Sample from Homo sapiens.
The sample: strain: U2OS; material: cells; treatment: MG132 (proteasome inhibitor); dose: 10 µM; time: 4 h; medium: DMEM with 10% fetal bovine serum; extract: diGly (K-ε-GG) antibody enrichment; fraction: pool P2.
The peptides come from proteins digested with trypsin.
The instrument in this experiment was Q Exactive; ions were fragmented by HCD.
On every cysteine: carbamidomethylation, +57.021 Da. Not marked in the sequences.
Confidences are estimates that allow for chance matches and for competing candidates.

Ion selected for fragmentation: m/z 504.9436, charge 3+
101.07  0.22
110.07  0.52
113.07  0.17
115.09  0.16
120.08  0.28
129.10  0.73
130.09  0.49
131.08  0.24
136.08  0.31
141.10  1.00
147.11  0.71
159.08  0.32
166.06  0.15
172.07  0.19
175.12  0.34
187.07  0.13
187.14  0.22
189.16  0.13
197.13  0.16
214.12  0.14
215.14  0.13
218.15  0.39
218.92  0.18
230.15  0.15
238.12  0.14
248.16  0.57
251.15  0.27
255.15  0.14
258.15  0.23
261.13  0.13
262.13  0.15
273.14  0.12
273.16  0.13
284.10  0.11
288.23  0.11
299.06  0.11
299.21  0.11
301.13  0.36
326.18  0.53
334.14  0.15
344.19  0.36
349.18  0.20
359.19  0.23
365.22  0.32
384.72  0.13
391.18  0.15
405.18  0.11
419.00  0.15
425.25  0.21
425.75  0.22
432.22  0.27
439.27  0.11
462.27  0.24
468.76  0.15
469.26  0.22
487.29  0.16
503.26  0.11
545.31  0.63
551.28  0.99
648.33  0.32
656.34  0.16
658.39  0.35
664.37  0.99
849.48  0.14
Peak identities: 175.12: y1; 432.22: y3; 545.31: y4; 273.16: y4++; 658.39: y5; 656.34: b5; 384.72: y6-H2O++; 101.07: immonium Q
What it could be:
* K[GG]VQEGAQILQER | 90%
PTMs: a diglycine remnant of ubiquitin on K1
Chemical formula: C63H109N21O22
Precursor error: +2.2 ppm
Backbone bonds with an ion: 5 of 11
Protein: E3 ubiquitin-protein ligase TRIM62 (TRIM62, Q9BVG3)
Precursor neutral mass: 1511.809 Da
Residues the ladder does not order: K1-G5, A6-Q7, Q10-E11